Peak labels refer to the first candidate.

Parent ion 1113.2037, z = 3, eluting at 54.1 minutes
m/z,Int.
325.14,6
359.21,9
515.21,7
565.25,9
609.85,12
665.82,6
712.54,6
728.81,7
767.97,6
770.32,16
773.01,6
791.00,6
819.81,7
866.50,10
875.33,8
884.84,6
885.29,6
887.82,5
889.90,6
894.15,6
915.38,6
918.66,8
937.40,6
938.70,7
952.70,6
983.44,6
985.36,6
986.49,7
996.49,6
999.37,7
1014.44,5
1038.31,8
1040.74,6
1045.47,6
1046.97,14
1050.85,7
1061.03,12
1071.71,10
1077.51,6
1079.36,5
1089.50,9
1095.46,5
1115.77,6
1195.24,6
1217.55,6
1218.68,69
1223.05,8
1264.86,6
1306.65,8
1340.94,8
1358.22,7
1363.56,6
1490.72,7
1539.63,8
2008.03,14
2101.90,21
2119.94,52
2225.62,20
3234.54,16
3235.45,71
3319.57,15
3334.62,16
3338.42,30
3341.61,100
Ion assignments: 359.21 y3 +PSR, 866.50 y8, 1218.68 y12, 609.85 y12++, 1061.03 y20++, 1217.55 b12, 2119.94 b20, 2101.90 b20-H2O
Peptide matches:
* TSSDSALHTSVMNPSPQDTYPGPTPPSILPSR (60%)
Neutral mass: 3336.589 Da

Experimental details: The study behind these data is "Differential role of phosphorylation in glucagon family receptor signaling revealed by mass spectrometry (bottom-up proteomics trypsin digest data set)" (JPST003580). Biological source: Homo sapiens. FreeStyle 293-F lysates; anti-FLAG (or streptavidin) enrichment on AssayMap Bravo; reduction, alkylation, trypsin/Lys-C digest; nanoElute C18 80 min gradient on timsTOF Pro, DDA-PASEF and DIA-PASEF; Mascot search and Skyline quantification. Experimental condition: strain: FreeStyle 293-F; material: cells; treatment: biotinylated GCGR agonist; dose: 1 µM; time: 10 min. Digestion was done with trypsin.